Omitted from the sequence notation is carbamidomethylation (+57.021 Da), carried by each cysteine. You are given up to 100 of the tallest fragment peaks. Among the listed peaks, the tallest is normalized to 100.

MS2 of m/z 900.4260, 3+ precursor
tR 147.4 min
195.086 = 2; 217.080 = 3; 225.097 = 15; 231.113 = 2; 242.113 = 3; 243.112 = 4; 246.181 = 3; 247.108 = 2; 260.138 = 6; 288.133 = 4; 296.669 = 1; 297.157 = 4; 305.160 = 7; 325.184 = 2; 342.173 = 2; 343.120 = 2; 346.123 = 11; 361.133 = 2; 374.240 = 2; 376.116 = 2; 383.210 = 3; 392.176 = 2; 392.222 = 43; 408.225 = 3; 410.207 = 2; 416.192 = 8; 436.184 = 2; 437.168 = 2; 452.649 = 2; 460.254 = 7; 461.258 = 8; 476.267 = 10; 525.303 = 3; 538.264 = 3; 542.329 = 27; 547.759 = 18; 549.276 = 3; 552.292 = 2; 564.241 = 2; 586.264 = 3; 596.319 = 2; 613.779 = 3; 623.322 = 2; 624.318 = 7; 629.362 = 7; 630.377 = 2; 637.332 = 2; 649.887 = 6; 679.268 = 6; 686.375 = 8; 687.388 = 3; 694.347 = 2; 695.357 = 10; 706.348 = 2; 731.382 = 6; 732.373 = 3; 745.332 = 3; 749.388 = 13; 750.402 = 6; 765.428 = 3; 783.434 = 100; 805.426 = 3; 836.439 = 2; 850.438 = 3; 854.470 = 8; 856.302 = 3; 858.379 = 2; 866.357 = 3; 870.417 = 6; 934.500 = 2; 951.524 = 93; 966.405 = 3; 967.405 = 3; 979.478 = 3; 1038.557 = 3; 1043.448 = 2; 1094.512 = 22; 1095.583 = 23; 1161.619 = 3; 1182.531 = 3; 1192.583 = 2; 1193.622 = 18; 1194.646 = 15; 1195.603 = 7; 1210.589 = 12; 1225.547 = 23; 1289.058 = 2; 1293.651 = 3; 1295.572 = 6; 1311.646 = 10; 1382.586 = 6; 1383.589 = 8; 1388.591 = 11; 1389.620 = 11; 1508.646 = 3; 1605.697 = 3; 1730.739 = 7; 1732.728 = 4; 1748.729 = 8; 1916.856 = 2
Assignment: SHPLNTVTEDMYTN(deam)GSPAPGSPAQVK
Assignment confidence: 0.99
Modifications: deamidation on N14 | Precursor mass error: +0.6 ppm | Observed mass: 2698.256 Da | Residues the ladder does not order: S1-H2, P3-N5, T6-V7, P22-A23, V25-K26
Fragment ions:
- internal-TN(deam), 217.080
- b2, 225.097
- internal-GSP, 242.113
- y2, 246.181
- internal-PAQ, 297.157
- internal-PLN, 325.184
- internal-TED, 346.123
- internal-TN(deam)GS, 361.133
- y3, 374.240
- internal-EDM, 376.116
- y8-H2O^2+, 383.210
- y8^2+, 392.222
- internal-YTN(deam)G, 437.168
- y10^2+, 476.267
- y5-NH3, 525.303
- internal-PGSPAQ, 538.264
- y5, 542.329
- b10^2+, 547.759
- b5, 549.276
- y6, 629.362
- y7, 686.375
- b7-H2O, 731.382
- b7-NH3, 732.373
- b13^2+, 745.332
- b7, 749.388
- y8-H2O, 765.428
- y8, 783.434
- b8, 850.438
- y9, 854.470
- b16-NH3^2+, 866.357
- y10-NH3, 934.500
- y10, 951.524
- b9, 979.478
- y11, 1038.557
- b10, 1094.512
- y12, 1095.583
- y13-H2O, 1192.583
- y13, 1210.589
- b11, 1225.547
- y14-H2O, 1293.651
- y14, 1311.646
- b12, 1388.591
- b16-H2O, 1730.739
- b16, 1748.729
- b18, 1916.856

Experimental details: Organism of origin: Homo sapiens. Sample details: material: peripheral blood mononuclear cell nuclear extract; treatment: none (nuclear proteome); extract: nuclear extract, FASP digest; method: label-free, SAX fractionation; fraction: SAX pH 8. Fragmentation: HCD.